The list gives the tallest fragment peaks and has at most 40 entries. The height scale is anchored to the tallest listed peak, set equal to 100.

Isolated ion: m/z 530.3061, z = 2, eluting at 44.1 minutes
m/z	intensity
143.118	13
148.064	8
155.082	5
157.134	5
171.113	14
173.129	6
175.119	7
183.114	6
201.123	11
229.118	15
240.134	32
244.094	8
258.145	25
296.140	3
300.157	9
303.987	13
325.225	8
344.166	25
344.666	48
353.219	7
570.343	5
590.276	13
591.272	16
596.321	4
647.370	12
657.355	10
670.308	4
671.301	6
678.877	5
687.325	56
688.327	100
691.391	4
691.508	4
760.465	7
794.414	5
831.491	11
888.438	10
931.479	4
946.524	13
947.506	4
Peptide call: IDAINATTIK
Match probability: 0.90
PTMs: none
Molecular formula: C46H82N12O16
Theoretical neutral mass: 1058.5972 Da
Error: +0.4 ppm
Intensity explained: 14%
Cleavages seen: 4 of 9
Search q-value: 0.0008
Source protein: Mitochondrial-processing peptidase subunit beta (pmpcb, Q5EB15)
Residues: 426-435
Residues whose order the peaks leave open: N5-K10
Fragment assignments:
201.12 → a2
229.12 → b2
300.16 → b3
647.37 → y6
760.47 → y7
831.49 → y8
946.52 → y9

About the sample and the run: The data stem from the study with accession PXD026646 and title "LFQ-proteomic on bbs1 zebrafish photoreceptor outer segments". The sample derives from Danio rerio. Conditions of this sample: material: photoreceptor outer segments (retina); genotype: bbs1 knockout; time: adult, 5 months; extract: sucrose gradient enriched outer segments. The peptides result from digestion with trypsin. Mass spectrometer: Q Exactive HF. Fragmentation method: HCD.